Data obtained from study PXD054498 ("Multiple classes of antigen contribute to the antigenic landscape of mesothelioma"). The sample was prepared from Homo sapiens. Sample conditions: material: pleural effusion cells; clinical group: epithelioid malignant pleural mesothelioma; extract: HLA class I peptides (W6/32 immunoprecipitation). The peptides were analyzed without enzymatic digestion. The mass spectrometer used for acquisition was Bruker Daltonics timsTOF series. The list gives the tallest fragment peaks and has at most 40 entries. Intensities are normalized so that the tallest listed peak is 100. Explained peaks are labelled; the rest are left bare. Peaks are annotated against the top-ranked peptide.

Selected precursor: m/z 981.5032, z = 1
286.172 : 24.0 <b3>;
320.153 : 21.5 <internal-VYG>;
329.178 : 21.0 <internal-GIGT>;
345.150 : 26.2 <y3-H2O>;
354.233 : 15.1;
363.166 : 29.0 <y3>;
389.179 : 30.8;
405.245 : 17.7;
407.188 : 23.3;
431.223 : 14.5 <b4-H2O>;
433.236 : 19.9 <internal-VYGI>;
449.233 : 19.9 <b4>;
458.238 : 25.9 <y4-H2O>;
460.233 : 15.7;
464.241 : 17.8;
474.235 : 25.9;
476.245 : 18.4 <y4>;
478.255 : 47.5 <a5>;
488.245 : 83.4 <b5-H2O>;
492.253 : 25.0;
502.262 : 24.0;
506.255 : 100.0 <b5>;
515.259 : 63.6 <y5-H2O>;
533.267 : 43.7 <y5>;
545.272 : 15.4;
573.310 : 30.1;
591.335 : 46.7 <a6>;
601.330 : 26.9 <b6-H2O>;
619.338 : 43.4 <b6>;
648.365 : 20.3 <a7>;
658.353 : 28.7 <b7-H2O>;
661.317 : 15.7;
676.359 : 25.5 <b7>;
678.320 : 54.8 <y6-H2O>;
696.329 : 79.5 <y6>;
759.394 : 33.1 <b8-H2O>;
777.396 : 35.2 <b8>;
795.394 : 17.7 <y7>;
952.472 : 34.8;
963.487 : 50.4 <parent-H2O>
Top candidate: SVVYGIGTW [0.99]
Error: -0.8 ppm
From protein: Small integral membrane protein 26 (SMIM26, A0A096LP01)
Protein's organism: Homo sapiens
Stretches of unproven order: S1-V2